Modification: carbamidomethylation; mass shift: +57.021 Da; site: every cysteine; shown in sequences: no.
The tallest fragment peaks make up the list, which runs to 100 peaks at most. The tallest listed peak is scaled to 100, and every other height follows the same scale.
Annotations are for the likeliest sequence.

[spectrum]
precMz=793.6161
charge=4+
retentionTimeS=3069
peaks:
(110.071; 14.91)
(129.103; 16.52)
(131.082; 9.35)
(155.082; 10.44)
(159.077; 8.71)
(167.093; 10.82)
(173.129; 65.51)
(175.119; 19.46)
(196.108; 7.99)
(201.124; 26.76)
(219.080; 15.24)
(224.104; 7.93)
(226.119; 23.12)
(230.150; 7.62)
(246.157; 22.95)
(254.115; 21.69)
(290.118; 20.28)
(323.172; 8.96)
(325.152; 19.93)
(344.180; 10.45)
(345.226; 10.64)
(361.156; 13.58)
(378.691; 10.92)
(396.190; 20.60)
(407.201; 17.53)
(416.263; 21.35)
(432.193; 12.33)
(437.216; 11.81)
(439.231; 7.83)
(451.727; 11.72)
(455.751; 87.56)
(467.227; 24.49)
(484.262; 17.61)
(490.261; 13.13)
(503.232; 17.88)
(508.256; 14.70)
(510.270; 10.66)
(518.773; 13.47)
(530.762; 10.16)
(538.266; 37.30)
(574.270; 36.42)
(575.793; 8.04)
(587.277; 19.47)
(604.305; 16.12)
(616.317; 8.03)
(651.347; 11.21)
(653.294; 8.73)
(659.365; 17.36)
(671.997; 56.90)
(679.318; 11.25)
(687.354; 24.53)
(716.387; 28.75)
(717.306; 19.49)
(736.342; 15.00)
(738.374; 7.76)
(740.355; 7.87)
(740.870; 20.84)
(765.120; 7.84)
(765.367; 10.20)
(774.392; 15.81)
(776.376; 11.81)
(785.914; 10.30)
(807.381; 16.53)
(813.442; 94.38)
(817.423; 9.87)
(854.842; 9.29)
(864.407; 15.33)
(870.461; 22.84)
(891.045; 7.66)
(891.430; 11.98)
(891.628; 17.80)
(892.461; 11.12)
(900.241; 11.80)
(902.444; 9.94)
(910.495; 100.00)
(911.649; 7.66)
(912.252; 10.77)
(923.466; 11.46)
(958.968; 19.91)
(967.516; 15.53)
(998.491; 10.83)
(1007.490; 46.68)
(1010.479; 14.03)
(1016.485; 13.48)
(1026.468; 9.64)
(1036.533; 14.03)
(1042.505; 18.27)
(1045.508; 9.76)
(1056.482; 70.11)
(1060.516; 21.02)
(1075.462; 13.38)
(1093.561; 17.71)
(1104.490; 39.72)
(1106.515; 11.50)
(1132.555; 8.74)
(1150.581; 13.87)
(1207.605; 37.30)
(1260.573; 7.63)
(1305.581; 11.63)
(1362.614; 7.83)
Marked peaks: 131.082 = int(GT-CO), 155.082 = b2-CH4SO, 159.077 = int(GT), 173.129 = int(LS-CO), 175.119 = y1, 201.124 = int(LS), 219.080 = b2, 226.119 = b3-CH4SO, 246.157 = y2, 290.118 = b3, 323.172 = int(PPAG), 345.226 = y3, 361.156 = b4, 416.263 = y4, 432.193 = b5, 437.216 = int(PPAGGG), 439.231 = b6-CH4SO, 455.751 = y9^2+, 490.261 = y10-H3PO4^2+, 503.232 = b6, 510.270 = b7-CH4SO, 518.773 = y11-H3PO4^2+, 574.270 = b7, 575.793 = y13-H3PO4^2+, 604.305 = y14-H3PO4^2+, 653.294 = y14^2+, 659.365 = y6, 687.354 = b8, 716.387 = y7, 774.392 = b9, 813.442 = y8, 902.444 = b11, 910.495 = y9, 958.968 = y25-H3PO4^2+, 1007.490 = y26-H3PO4^2+, 1036.533 = y11-H3PO4, 1042.505 = b13-H2O, 1056.482 = y26^2+, 1060.516 = b13, 1093.561 = y12-H3PO4, 1150.581 = y13-H3PO4, 1207.605 = y14-H3PO4, 1305.581 = y14
Interpretation: M[+15.9949]AAAAAALSGAGTPPAGGGAGGGGAGGGGS[+79.9663]PPGGWAVAR (0.99)
PTMs: oxidation on M1 and phosphorylation on S30
Calculated mass: 3170.4353 Da
Precursor mass error: -0.0 ppm
Bond coverage: 19 of 38
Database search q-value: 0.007
Source protein: Forkhead box protein K2 (FOXK2, Q01167)
Protein's organism: Homo sapiens
Measured neutral mass: 3170.435 Da

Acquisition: In terms of species, the sample is from Homo sapiens. The sample: material: immunoprecipitated FOXK2 protein; extract: FOXK2 immunoprecipitation, S-Trap digest. Protein cleavage by trypsin. Instrument: Orbitrap Fusion Lumos (fragmentation by HCD).